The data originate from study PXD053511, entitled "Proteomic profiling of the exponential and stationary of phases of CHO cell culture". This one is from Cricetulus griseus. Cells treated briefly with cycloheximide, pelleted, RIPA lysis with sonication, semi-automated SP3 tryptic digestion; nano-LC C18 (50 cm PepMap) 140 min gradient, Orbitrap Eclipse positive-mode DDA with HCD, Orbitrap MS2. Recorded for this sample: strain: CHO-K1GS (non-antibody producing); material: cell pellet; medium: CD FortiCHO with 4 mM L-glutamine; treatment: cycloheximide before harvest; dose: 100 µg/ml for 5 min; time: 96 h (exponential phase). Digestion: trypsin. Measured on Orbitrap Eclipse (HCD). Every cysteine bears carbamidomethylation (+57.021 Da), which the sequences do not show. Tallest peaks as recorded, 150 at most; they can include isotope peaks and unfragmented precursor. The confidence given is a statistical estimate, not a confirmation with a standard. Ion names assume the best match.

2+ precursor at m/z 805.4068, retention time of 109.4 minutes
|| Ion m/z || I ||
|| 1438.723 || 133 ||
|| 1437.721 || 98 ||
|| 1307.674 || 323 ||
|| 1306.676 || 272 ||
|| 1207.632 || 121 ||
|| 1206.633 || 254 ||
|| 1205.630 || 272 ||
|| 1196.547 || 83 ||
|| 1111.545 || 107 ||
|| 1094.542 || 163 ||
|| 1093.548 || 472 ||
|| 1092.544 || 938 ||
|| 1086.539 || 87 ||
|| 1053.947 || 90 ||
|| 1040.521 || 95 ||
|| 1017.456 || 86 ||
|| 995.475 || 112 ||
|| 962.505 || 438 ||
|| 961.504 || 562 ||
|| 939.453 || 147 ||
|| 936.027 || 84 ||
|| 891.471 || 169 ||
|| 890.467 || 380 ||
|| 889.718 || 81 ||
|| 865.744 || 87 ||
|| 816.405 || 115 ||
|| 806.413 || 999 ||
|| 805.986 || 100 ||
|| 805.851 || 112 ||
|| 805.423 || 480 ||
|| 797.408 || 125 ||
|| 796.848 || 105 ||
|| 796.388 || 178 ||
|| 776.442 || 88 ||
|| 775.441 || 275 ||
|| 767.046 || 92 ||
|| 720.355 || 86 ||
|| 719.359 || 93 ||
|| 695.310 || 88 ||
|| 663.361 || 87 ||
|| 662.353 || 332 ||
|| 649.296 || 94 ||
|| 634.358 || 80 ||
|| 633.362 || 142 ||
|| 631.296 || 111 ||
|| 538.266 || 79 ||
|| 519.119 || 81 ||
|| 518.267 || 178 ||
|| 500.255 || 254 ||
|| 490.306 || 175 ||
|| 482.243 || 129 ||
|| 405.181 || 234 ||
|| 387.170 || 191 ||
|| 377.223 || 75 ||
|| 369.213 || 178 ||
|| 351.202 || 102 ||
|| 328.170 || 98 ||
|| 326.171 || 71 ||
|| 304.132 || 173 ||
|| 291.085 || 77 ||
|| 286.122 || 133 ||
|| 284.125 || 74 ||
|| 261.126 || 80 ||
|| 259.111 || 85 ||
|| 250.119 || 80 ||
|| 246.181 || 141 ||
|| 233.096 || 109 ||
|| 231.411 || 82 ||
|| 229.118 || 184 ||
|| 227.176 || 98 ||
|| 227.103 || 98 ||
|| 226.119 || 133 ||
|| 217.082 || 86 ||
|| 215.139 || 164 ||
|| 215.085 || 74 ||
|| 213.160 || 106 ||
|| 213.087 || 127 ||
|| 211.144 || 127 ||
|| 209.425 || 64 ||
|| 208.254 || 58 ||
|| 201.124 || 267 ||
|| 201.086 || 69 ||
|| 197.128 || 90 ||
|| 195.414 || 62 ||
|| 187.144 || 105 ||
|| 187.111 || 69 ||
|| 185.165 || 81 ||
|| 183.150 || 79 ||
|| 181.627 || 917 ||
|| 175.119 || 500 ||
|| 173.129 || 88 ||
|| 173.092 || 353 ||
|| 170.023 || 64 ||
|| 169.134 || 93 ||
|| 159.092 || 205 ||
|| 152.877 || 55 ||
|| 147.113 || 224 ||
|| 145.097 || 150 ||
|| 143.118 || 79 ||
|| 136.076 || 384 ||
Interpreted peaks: 147.113 y1; 246.181 y2; 377.223 y3; 490.306 y4; 662.353 y6; 775.441 y7; 890.467 y8; 961.504 y9; 1092.544 y10; 1205.630 y11; 1306.676 y12; 1437.721 y13; 719.359 y13²⁺; 173.092 b2; 304.132 b3; 405.181 b4; 518.267 b5; 538.266 y10-NH3²⁺; 286.122 b3-H2O; 387.170 b4-H2O; 500.255 b5-H2O; 631.296 b6-H2O; 145.097 a2; 187.144 internal TL-CO; 197.128 internal TL-H2O; 201.124 internal DL-CO; 215.085 internal MT-H2O; 215.139 internal TL; 229.118 internal DL; 233.096 internal MT; 663.361 y6 isotope; 776.442 y7 isotope; 891.471 y8 isotope; 962.505 y9 isotope; 1093.548 y10 isotope; 1094.542 y10 2nd isotope; 1206.633 y11 isotope; 1207.632 y11 2nd isotope; 1307.674 y12 isotope; 1438.723 y13 isotope
Sequence: TAMTLMADLGDLMVK [99%]
Formula: C68H120N16O22S3
Calculated monoisotopic mass: 1608.7925 Da
Precursor error: +4.1 ppm
Explained intensity: 51%
Stretches of unproven order: T1-A2, G10-D11